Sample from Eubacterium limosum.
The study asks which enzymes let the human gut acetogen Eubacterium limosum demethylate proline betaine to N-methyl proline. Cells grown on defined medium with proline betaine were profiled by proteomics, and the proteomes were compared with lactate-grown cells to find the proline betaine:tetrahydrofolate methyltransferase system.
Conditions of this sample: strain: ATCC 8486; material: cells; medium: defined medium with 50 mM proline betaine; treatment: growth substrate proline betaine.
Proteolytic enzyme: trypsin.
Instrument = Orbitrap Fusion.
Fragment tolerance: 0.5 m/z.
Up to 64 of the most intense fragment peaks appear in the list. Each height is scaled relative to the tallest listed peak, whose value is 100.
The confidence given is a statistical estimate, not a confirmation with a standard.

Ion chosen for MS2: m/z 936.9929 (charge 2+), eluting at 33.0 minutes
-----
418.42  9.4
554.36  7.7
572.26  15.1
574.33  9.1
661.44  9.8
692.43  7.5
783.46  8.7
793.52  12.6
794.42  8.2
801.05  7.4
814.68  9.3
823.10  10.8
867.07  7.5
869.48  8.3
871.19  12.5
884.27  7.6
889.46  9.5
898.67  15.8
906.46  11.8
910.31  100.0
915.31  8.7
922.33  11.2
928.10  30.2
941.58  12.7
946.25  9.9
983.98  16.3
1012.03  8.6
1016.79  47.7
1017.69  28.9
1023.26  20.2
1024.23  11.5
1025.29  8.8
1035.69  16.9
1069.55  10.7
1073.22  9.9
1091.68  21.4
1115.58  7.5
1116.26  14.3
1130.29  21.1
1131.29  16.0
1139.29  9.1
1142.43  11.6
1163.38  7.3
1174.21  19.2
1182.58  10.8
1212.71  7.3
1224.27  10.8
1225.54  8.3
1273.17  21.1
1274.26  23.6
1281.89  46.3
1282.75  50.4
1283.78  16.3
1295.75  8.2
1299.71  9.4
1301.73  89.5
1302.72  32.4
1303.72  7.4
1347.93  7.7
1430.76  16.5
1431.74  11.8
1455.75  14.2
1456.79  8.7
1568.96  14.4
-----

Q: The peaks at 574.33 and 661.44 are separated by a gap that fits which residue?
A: Observed 87.11, residue mass 87.03, matched to serine (S).

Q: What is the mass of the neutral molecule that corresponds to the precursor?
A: Multiplying (m/z − 1.00728) by 2 gives a neutral mass of 1871.971 Da.

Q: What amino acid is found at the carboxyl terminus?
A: The residue is lysine (K).

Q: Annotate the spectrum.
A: y4+ 418.42 | y6+ +GV 574.33 | y7+ +S 661.44 | y9+ +EV 889.46 | y11+ +SD 1091.68 | y13+ +PI 1301.73 | y14+ +E 1430.76 | y16++ +TI 823.10 | b5+ 572.26 | b8+ +PIS 869.48 | b11+ +DEV 1212.71 | b12+ +S 1299.71 | b14+ +GV 1455.75 | b15+ +I 1568.96 | b5-H2O+ 554.36 | parent-H2O++ 928.10 | y13+ 13C 1302.72 | y14+ 13C 1431.74 | b14+ 13C 1456.79

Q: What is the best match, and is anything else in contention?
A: VETIEPISDEVSGVITGK [confident]

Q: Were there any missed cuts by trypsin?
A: No.